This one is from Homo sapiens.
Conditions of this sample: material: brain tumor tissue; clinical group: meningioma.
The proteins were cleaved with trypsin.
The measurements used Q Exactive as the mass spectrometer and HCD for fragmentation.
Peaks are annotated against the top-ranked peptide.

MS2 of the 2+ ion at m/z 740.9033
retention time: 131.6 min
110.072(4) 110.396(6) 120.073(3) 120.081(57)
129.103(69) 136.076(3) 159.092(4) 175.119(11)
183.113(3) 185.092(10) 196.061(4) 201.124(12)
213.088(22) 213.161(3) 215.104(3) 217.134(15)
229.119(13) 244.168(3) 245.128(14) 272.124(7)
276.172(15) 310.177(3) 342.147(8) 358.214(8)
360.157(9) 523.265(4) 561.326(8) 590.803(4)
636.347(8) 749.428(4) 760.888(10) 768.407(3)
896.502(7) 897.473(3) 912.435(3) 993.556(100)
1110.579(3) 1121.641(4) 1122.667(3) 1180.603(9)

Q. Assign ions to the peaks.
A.
y1 175.119
y4 523.265
y5 636.347
y6 749.428
y7 896.502
y8 993.556
y9 1121.641
y9++ 561.326
b2 213.088
b3 360.157
b3-H2O 342.147
a2 185.092
int. PF-CO 217.134
int. PF 245.128
int. FK 276.172
int. PFI 358.214
immonium F 120.081

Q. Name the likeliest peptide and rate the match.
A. DPFKPFIIFSNR
How sure: firm

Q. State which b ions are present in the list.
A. b2 and b3.

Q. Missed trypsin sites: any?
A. Missed cleavages: none.

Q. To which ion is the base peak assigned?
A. You are looking at y8 at m/z 993.556, which corresponds to the last 8 residues (PFIIFSNR), charge 1+.